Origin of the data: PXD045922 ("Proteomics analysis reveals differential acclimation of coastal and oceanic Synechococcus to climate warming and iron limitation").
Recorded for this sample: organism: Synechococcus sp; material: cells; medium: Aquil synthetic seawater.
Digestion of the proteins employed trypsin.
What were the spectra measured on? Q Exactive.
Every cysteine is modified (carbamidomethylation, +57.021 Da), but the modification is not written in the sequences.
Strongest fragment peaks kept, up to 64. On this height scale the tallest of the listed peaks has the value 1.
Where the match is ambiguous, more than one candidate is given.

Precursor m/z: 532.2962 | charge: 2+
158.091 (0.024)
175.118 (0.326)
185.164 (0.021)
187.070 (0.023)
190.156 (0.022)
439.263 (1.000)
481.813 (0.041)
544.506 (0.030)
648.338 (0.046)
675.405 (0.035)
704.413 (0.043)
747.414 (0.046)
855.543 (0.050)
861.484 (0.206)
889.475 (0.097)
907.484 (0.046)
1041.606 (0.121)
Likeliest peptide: ADLVNLVAAR with a sodium ion in place of a proton (+21.982 Da) (unlocalised) - 40%
Neutral mass: 1062.578 Da
Assigned peaks: 158.091 is y1-NH3, 175.118 is y1, 648.338 is b6, 747.414 is b7, 855.543 is y8, 861.484 is a9, 889.475 is b9